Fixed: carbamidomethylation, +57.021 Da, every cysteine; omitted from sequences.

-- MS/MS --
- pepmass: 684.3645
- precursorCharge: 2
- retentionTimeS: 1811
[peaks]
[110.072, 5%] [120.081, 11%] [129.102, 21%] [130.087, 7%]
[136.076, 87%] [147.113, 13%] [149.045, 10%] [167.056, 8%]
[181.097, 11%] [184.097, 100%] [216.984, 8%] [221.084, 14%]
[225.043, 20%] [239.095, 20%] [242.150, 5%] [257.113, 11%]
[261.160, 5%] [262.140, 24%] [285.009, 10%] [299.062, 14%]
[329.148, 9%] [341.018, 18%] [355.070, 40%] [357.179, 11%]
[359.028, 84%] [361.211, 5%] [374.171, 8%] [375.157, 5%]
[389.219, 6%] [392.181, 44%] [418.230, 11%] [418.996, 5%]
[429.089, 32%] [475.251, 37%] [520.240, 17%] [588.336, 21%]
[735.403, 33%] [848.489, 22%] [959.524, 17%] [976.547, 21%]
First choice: YK[Succinyl]QIFLGGVDK (0.99)
Molecular formula: C64H98N14O19
Monoisotopic mass: 1366.7133 Da
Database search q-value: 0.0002
Organism: Mus musculus
Measured neutral mass: 1366.714 Da
Stretches of unproven order: Y1-K2
Explained peaks:
imm. F 120.081
y1-H2O 129.102
y1-NH3 130.087
imm. Y 136.076
y1 147.113
int. QI 242.150
int. IF 261.160
y2 262.140
int. GGVD 329.148
int. K[Succinyl]Q 357.179
y3 361.211
b2-H2O 374.171
b2-NH3 375.157
int. QIF 389.219
b2 392.181
y4 418.230
y5 475.251
b3 520.240
y6 588.336
y7 735.403
y8 848.489
y9-NH3 959.524
y9 976.547

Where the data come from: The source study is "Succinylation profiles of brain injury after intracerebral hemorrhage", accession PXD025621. Sample organism: Mus musculus. Recorded for this sample: strain: C57BL/6; material: brain tissue; treatment: sham (saline injection); time: 3 days after surgery; extract: succinyllysine-enriched peptides. The protein sample was treated with trypsin for digestion. For these measurements the instrument was Q Exactive HF and fragmentation was done by HCD.